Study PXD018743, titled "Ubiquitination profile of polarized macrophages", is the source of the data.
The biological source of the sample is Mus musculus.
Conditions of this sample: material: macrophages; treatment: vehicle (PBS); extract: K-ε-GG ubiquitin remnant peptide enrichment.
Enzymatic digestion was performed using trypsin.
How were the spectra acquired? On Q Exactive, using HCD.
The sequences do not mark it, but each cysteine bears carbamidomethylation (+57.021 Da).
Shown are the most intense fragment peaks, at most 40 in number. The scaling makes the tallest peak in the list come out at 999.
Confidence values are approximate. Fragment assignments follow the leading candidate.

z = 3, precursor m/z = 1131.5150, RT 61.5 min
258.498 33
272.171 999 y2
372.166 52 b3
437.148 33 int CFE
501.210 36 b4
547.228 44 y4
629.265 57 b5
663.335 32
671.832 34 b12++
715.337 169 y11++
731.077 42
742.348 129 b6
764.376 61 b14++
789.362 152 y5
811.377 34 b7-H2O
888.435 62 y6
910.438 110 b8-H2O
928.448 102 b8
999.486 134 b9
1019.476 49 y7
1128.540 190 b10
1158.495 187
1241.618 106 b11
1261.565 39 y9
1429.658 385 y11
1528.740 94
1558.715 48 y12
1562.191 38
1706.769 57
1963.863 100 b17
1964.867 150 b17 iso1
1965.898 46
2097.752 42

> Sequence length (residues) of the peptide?
The peptide has 28 residues.

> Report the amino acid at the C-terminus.
R = arginine.

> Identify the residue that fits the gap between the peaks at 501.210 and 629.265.
Spacing 128.055 -> glutamine (Q), residue mass 128.059.

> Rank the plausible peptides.
AYHEQLSVAEITNACFEPANQMVK(gg)CDPR (0.99)

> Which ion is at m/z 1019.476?
At m/z 1019.476 the ion is y7, which denotes the last 7 residues (MVKCDPR), charge 1+.

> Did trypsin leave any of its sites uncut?
Zero.